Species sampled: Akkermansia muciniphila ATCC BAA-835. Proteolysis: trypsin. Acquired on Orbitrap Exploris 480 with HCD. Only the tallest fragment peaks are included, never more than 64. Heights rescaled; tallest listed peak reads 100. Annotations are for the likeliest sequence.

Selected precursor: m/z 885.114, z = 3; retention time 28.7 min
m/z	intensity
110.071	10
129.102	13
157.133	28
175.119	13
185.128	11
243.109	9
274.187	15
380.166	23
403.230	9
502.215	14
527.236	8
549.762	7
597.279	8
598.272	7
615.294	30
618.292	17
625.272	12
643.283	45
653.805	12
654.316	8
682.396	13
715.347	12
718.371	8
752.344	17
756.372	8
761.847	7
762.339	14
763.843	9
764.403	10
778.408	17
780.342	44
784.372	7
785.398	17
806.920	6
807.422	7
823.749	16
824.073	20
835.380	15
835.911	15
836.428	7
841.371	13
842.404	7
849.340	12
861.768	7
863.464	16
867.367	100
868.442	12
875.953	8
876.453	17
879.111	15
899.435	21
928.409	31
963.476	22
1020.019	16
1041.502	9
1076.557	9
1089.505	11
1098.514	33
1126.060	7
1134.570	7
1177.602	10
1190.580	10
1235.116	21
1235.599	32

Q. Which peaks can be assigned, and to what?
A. y1+ (175.119) | y2+ (274.187) | y3+ (403.230) | y7+ (841.371) | y8+ (928.409) | y9+ (1041.502) | y10+ (1098.514) | y10++ (549.762) | y11++ (618.292) | y12++ (653.805) | y14++ (761.847) | y15++ (835.380) | y16++ (899.435) | y17++ (963.476) | y18++ (1020.019) | y19++ (1076.557) | y21++ (1177.602) | y21+++ (785.398) | y22++ (1235.116) | b2+ (185.128) | b5+ (502.215) | b6+ (615.294) | b14++ (778.408) | b15++ (806.920) | b16++ (863.464) | b21++ (1126.060) | b22++ (1190.580) | b6-H2O+ (597.279) | a2+ (157.133) | p-H2O+++ (879.111) | imm(H) (110.071) | b15++ 13C (807.422)

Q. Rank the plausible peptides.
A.
1. AIDSDLLKKFSEAHGISGHEDEVR (99%)